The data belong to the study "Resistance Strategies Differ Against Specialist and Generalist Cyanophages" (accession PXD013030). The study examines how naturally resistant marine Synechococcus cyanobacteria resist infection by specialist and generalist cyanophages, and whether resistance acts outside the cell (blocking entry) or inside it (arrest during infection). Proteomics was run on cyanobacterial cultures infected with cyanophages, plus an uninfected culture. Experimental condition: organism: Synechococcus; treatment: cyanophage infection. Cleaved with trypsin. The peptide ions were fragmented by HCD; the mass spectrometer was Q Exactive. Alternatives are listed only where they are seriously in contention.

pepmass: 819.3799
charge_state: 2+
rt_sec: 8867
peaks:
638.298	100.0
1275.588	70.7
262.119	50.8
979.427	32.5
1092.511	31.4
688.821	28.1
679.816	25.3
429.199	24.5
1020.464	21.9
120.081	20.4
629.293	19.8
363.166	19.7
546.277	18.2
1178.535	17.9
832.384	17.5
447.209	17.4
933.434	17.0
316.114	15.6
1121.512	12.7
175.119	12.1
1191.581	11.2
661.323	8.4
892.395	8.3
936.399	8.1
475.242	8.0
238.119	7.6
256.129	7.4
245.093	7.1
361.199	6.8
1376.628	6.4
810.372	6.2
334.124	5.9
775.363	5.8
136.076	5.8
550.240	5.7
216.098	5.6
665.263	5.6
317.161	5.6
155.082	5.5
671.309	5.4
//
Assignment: FNTPGTSTGNWNWR (prob. 99%)
PTMs: none | Elemental formula: C73H100N22O22 | Calculated mass: 1636.7383 Da | Backbone bonds with an ion: 12 of 13 | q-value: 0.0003 | Order taken from the database: F1-N2
Annotation:
| m/z | ion |
|---|---|
| 120.081 | imm(F) |
| 155.082 | int(PG) |
| 175.119 | y1 |
| 216.098 | int(NT) |
| 238.119 | int(TPG-H2O) |
| 245.093 | b2-NH3 |
| 256.129 | int(TPG) |
| 262.119 | b2 |
| 361.199 | y2 |
| 363.166 | b3 |
| 475.242 | y3 |
| 629.293 | y11-H2O++ |
| 638.298 | y11++ |
| 661.323 | y4 |
| 679.816 | y12-H2O++ |
| 688.821 | y12++ |
| 775.363 | y5 |
| 810.372 | p-H2O++ |
| 832.384 | y6 |
| 933.434 | y7 |
| 1020.464 | y8 |
| 1121.512 | y9 |
| 1178.535 | y10 |
| 1275.588 | y11 |
| 1376.628 | y12 |